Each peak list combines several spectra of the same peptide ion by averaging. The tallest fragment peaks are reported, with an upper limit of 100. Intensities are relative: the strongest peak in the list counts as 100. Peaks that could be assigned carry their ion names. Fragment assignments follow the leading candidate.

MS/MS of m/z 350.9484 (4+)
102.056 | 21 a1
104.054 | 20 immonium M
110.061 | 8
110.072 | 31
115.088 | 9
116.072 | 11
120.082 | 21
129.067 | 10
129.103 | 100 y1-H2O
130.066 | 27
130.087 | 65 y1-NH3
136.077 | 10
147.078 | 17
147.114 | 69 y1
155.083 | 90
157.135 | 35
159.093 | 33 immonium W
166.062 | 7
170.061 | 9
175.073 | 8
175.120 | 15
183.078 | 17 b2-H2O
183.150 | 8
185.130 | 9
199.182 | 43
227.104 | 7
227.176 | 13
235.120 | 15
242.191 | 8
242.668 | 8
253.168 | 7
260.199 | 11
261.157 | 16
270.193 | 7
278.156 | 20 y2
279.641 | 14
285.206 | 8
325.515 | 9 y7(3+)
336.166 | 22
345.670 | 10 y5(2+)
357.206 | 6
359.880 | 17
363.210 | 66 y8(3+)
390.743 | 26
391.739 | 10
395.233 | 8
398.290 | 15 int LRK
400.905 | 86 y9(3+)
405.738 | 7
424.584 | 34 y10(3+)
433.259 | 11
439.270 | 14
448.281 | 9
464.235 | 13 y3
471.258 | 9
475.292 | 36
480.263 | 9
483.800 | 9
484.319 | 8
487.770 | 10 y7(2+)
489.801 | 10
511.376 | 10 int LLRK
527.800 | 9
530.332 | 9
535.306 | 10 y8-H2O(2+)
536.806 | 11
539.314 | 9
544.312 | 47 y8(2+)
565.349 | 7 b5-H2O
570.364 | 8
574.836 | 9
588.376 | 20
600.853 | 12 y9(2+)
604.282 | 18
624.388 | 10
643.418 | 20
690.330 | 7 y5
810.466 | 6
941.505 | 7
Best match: EALLRKPEWMK, 99%
PTMs: none
Formula: C64H105N17O16S
Theoretical neutral mass: 1399.7646 Da
Intensity explained: 45%
Bonds covered: 8 of 10
Source protein: Lipoyl synthase (lipA, P60716)
Residues: 32-42
Species: Escherichia coli
Residues whose order the peaks leave open: R5-K6, P7-E8

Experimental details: The biological source of the sample is Escherichia coli. Precursor fragmentation: HCD.